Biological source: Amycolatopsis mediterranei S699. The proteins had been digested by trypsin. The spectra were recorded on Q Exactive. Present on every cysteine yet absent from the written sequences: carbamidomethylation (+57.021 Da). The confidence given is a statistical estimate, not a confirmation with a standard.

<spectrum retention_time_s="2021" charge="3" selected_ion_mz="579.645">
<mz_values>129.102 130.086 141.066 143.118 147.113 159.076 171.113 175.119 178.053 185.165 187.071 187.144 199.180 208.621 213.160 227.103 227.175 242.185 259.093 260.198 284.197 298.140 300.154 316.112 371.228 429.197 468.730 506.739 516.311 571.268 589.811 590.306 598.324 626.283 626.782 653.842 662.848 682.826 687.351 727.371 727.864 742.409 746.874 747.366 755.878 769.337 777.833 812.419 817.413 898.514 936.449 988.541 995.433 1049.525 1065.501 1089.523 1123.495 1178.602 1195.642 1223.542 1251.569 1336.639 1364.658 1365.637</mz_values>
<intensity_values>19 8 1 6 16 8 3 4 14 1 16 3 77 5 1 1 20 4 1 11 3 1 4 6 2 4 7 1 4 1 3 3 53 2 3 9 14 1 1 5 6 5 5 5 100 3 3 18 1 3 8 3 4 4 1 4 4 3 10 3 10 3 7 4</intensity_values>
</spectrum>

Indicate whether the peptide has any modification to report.
Negative.

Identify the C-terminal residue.
Lysine, written K.

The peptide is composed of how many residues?
Residue count: 16.

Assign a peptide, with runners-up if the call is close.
{"LLGEEPAERPEGAQLK": "99%"}

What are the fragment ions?
129.102 y1-H2O; 130.086 y1-NH3; 143.118 int. LG-CO; 147.113 y1; 159.076 int. GE-CO; 171.113 int. LG; 187.071 int. GE; 199.180 a2; 227.103 int. EP; 227.175 b2; 242.185 y2-H2O; 259.093 int. EE; 260.198 y2; 284.197 b3; 298.140 int. EPA; 300.154 int. LGE; 316.112 int. GEE; 371.228 y3-NH3; 429.197 int. LGEE; 516.311 y5; 589.811 y11-NH3++; 598.324 y11++; 653.842 y12-H2O++; 662.848 y12++; 727.371 y13++; 742.409 y7; 746.874 y14-H2O++; 747.366 y14-NH3++; 755.878 y14++; 812.419 y15++; 898.514 y8; 1195.642 y11

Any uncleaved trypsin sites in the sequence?
No, none.

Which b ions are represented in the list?
b2 and b3.

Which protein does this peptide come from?
Oxidoreductase (RAM_10460, A0A9R0NU19), residues 288 to 303.

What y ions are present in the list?
y1, y2, y5, y7, y8, y11, y12, y13, y14 and y15.